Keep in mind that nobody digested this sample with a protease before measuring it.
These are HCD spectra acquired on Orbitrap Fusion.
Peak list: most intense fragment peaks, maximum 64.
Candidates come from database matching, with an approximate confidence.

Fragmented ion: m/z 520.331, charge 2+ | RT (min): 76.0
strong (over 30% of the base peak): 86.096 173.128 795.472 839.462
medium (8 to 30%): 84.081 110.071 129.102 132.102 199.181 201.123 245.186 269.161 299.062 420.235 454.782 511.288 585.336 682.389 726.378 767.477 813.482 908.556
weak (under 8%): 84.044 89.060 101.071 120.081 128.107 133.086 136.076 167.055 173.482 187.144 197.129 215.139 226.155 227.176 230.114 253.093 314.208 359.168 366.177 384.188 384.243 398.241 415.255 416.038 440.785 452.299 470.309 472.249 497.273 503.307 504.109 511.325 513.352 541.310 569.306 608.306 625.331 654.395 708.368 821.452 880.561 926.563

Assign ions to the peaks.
{"y1 +L": 132.102, "y2 +L": 245.186, "y7": 813.482, "y8 +L": 926.563, "b2 +IL": 227.176, "b3 +S": 314.208, "b4 +R": 470.309, "b5 +D": 585.336, "b6 +P": 682.389, "b7 +L": 795.472, "b7^2": 398.241, "b8 +L": 908.556, "b8^2": 454.782, "b4-18": 452.299, "a2": 199.181, "a6": 654.395, "a7": 767.477, "a8": 880.561, "p-18^2": 511.325, "int LS-28": 173.128, "int LS": 201.123, "int SRD": 359.168, "int LSRD": 472.249, "L/I immonium": 86.096}

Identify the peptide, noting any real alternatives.
1. ILSRDPLLL | 99%

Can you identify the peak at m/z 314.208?
What appears at m/z 314.208 is b3, namely the first 3 residues (ILS), charge 1+.